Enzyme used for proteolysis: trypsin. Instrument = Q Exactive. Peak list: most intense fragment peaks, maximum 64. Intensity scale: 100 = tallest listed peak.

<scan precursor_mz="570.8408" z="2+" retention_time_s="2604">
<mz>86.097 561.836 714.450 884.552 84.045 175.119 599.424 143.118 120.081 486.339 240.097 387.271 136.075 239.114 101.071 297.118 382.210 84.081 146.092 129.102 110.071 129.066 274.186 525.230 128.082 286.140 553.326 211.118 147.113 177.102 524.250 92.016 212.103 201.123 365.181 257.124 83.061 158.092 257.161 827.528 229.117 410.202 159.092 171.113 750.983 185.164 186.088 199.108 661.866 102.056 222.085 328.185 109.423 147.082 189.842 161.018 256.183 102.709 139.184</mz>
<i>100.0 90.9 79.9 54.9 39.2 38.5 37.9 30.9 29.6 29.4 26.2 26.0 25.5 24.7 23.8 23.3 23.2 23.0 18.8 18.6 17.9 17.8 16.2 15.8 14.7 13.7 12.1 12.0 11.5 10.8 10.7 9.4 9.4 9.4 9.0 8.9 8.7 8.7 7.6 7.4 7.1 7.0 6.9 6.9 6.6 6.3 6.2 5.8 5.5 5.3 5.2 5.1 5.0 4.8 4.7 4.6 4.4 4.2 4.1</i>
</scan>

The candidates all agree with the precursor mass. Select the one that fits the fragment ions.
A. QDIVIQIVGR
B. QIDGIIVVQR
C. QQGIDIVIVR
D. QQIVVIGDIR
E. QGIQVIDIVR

It is C, QQGIDIVIVR. The b and y ions that match come to 1 for A, 1 for B, 9 for C, 3 for D and 5 for E.

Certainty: 99%
Ions assigned:
- 175.119: y1
- 274.186: y2
- 387.271: y3
- 486.339: y4
- 599.424: y5
- 714.450: y6
- 827.528: y7
- 884.552: y8
- 257.124: b2
- 158.092: y1-NH3
- 257.161: y2-NH3
- 239.114: b2-H2O
- 240.097: b2-NH3
- 297.118: b3-NH3
- 410.202: b4-NH3
- 524.250: b5-H2O
- 525.230: b5-NH3
- 101.071: a1
- 561.836: precursor-H2O²⁺
- 143.118: int GI-CO
- 171.113: int GI
- 186.088: int QG
- 201.123: int ID-CO
- 229.117: int ID
- 286.140: int GID
- 328.185: int DIV
- 84.045: immonium Q-NH3
- 86.097: immonium L/I